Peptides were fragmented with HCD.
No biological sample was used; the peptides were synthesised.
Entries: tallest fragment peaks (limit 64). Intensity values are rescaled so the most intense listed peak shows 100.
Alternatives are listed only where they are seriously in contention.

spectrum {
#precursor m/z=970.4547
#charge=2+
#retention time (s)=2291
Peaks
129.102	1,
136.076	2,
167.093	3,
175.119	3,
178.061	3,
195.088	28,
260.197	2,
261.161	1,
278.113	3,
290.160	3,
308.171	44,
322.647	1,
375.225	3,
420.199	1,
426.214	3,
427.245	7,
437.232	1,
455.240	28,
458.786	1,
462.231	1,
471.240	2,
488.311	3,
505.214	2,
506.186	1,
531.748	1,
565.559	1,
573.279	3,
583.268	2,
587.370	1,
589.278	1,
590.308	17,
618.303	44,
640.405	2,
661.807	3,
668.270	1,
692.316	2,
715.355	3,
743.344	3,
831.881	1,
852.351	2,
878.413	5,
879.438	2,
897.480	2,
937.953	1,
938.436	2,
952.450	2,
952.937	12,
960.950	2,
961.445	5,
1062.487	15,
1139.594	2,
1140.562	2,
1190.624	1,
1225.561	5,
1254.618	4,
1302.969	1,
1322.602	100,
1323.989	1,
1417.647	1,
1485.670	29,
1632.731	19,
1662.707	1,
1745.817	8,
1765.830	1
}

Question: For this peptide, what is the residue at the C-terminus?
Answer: R = arginine.

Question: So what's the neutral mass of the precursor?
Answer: Neutral mass = 2 × (m/z − 1.00728) = 1938.895 Da.

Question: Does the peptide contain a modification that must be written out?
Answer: Yes. Modification entry: carbamidomethylation on C10.

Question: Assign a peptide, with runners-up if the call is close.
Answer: GHLFYPYPIC[+57.0215]TETADR
Confidence in the match: 0.99

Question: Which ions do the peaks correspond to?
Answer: y1 175.119; y4 462.231; y6 692.316; y7 852.351; y9 1062.487; y9 2+ 531.748; y10 1225.561; y11 1322.602; y11 2+ 661.807; y12 1485.670; y12 2+ 743.344; y13 1632.731; y14 1745.817; b2 195.088; b3 308.171; b4 455.240; b5 618.303; b6 715.355; b7 878.413; b3-H2O 290.160; b4-H2O 437.232; a2 167.093; a4 427.245; a5 590.308; precursor-H2O 2+ 961.445; int LF 261.161; imm(Y) 136.076

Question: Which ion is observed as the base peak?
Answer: At m/z 1322.602: y11, corresponding to the last 11 residues (PYPICTETADR), charge 1+.

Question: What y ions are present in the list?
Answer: y1, y4, y6, y7, y9, y10, y11, y12, y13 and y14.